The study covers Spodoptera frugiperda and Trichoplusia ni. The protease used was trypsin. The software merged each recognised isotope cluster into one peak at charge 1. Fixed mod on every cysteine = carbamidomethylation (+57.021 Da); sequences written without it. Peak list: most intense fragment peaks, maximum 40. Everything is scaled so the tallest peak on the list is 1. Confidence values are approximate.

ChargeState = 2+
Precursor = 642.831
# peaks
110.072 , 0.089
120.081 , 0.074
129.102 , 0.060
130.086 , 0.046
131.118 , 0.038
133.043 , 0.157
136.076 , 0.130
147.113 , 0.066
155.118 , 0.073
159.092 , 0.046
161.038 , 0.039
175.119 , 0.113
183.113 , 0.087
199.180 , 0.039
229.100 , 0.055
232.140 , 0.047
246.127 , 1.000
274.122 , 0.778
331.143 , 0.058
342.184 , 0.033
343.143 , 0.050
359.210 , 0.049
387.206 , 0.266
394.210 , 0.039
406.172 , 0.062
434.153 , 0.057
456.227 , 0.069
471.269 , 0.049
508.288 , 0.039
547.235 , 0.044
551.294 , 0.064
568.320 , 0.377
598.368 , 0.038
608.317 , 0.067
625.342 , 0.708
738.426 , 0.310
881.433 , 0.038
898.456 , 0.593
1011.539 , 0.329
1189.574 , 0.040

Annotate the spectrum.
ion	m/z
y1+	175.119
y2+	232.140
y5+	471.269
y6+	568.320
y7+	625.342
y8+	738.426
y9+	898.456
y10+	1011.539
b2+	274.122
b3+	387.206
b4+	547.235
y6-NH3+	551.294
y7-NH3+	608.317
y9-NH3+	881.433
a1+	133.043
a2+	246.127
a3+	359.210
int. CLG	331.143
int. PPAAG	394.210

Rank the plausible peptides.
CLICLGPPAAGR [very strong, 99%]

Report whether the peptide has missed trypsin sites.
None.

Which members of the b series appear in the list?
b2, b3 and b4.